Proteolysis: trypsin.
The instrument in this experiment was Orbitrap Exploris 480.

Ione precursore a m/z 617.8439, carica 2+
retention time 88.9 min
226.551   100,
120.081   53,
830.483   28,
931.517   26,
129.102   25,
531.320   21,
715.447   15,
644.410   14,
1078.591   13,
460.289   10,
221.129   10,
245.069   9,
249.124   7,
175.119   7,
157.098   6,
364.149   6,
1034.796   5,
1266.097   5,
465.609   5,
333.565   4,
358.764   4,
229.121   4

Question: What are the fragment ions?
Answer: 120.081 [imm(F)]; 931.517 [y9+]; 129.102 [a2+]; 531.320 [y5+]; 715.447 [y7+]; 644.410 [y6+]; 1078.591 [y10+]; 460.289 [y4+]; 221.129 [int(FT-CO)]; 249.124 [int(FT)]; 175.119 [y1+]; 157.098 [b2+]; 364.149 [int(FTD)]

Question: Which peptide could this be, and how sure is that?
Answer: GVFTDALAAITR
Match confidence: confident, 99%

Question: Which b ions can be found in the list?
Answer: b2.

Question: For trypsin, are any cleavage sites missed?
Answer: No missed cleavages.

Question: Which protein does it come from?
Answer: Heme peroxidase (FOMPIDRAFT_1052690, S8DVE2, Fomitopsis schrenkii), residues 103 to 114; it is shared, with other genes numbering 1.

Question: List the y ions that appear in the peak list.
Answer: y1, y4, y5, y6, y7, y9 and y10.